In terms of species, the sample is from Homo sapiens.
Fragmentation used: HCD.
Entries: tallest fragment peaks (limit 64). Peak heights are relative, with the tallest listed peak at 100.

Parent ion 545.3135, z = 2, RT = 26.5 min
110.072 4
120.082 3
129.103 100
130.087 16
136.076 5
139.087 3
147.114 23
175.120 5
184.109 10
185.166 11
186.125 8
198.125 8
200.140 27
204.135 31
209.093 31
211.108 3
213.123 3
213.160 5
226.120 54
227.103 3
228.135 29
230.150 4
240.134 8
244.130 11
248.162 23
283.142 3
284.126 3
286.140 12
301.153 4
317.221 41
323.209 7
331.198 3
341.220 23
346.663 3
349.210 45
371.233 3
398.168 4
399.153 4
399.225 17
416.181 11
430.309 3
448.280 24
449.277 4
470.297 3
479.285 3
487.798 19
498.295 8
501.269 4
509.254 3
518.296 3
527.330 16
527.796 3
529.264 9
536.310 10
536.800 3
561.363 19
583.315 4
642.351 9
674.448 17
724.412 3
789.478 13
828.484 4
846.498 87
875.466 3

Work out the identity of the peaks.
129.103 is y1-H2O | 846.498 is y8 | 226.120 is b2-H2O | 349.210 is y3 | 448.280 is y4 | 248.162 is y2 | 147.114 is y1 | 561.363 is y5 | 487.798 is y9(2+) | 399.225 is int GDII | 674.448 is y6 | 130.087 is y1-NH3 | 789.478 is y7 | 286.140 is int GDI | 185.166 is int IV-CO | 244.130 is b2 | 416.181 is b4 | 536.310 is precursor-H2O(2+) | 642.351 is b6 | 529.264 is b5 | 186.125 is int KG | 213.160 is int IV | 398.168 is b4-H2O | 301.153 is b3 | 230.150 is y2-H2O | 399.153 is b4-NH3 | 828.484 is y8-H2O | 501.269 is a5 | 536.800 is precursor-NH3(2+) | 227.103 is b2-NH3 | 479.285 is y9-NH3(2+) | 331.198 is y3-H2O | 284.126 is b3-NH3 | 283.142 is b3-H2O

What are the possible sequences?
{"DKGDIIVTTK": "secure, 99%"}

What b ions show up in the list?
b2, b3, b4, b5 and b6.

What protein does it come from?
Exocyst complex component 2 (EXOC2, Q96KP1), residues 70 to 79.

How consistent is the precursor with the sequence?
m/z calculated: 545.3111. Resulting error: +4.3 ppm.